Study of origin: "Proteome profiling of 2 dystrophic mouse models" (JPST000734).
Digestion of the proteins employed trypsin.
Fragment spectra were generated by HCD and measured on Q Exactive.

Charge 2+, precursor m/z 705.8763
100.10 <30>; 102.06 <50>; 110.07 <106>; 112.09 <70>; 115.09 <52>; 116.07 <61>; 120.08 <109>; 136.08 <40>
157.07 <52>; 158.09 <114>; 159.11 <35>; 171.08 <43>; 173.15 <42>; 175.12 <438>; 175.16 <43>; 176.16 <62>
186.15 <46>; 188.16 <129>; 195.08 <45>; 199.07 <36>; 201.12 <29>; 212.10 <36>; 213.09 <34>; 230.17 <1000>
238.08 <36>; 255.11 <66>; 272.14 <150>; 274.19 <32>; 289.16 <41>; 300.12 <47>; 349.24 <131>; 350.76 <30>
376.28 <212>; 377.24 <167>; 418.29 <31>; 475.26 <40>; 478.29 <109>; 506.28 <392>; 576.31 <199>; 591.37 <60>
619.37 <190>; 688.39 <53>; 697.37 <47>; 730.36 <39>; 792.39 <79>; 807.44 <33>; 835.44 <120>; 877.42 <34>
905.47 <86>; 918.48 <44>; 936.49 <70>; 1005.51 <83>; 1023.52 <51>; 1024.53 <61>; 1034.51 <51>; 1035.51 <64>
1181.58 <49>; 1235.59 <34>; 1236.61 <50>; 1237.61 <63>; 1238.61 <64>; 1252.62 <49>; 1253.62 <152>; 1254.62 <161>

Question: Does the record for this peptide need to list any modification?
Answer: Yes - a TMT 6/10/11-plex tag on the N-terminus.

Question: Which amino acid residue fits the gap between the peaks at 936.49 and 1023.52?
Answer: That is a gap of 87.03, so it matches serine (S) (residue mass 87.03).

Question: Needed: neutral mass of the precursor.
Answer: In daltons, 1409.738, from (m/z − 1.00728) × 2.

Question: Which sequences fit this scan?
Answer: (tmt)-FEISETSVNR
Conf.: firm, 99%

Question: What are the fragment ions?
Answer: {"102.06": "immonium E", "112.09": "immonium R-NH3", "120.08": "immonium F", "158.09": "y1-NH3", "175.12": "y1", "201.12": "internal IS", "230.17": "whole tag", "272.14": "y2-NH3", "289.16": "y2", "349.24": "a1", "377.24": "b1", "475.26": "y4", "478.29": "a2", "506.28": "b2", "576.31": "y5", "591.37": "a3", "619.37": "b3", "688.39": "b4-H2O", "697.37": "p-NH3^2", "792.39": "y7", "807.44": "a5", "835.44": "b5", "905.47": "y8", "918.48": "b6-H2O", "936.49": "b6", "1005.51": "b7-H2O", "1023.52": "b7", "1024.53": "b7 isotope", "1034.51": "y9", "1035.51": "y9 isotope"}

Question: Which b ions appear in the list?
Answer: b1, b2, b3, b5, b6 and b7.

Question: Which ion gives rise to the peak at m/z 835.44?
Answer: m/z 835.44 is labelled b5, which refers to the first 5 residues (FEISE), charge 1+.

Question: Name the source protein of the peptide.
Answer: Ribosomal protein S6 kinase beta-1 (Rps6kb1, Q8BSK8), residues 72 to 81.